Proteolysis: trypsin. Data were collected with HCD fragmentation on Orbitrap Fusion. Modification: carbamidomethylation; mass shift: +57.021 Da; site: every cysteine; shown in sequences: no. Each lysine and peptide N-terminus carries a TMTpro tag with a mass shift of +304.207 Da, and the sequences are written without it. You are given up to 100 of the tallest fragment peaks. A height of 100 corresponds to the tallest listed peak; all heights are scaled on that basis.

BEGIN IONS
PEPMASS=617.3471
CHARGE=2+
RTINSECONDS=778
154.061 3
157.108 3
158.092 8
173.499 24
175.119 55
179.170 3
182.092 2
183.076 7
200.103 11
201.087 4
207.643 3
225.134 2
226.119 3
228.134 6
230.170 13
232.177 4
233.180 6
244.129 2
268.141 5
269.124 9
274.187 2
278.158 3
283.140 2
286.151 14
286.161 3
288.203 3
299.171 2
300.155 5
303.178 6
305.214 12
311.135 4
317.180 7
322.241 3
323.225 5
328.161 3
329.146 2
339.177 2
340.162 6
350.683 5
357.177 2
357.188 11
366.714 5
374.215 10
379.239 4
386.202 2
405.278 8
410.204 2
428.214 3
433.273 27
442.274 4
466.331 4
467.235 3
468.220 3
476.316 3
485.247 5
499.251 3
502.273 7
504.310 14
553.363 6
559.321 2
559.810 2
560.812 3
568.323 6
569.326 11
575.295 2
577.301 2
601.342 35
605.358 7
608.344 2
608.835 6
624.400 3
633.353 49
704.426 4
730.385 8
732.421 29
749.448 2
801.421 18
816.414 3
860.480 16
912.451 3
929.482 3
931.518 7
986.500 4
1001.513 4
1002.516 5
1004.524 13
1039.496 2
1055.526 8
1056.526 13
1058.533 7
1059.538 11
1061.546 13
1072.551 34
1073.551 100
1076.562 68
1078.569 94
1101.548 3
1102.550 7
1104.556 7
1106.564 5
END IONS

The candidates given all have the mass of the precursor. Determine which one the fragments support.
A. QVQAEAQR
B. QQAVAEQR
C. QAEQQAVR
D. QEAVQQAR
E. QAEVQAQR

E, i.e. QAEVQAQR. In terms of matched b and y ions, the counts are 7 for A, 5 for B, 8 for C, 9 for D and 13 for E.

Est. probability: 0.99
Fragment ions: {"y1": 175.119, "y2": 303.178, "y3": 374.215, "y4": 502.273, "y5": 601.342, "y6": 730.385, "y7": 801.421, "b1": 433.273, "b2": 504.310, "b3": 633.353, "b4": 732.421, "b5": 860.480, "b6": 931.518, "y1-H2O": 157.108, "y1-NH3": 158.092, "y2-NH3": 286.151, "y3-NH3": 357.188, "y4-NH3": 485.247, "a1": 405.278, "a2": 476.316, "a3": 605.358, "a4": 704.426, "prec-H2O^2+": 608.344, "prec-NH3^2+": 608.835, "int. VQA": 299.171, "int. AEV": 300.155, "int. QAQ": 328.161, "int. EVQ": 357.177, "int. AEVQ": 428.214, "cleaved tag": 305.214}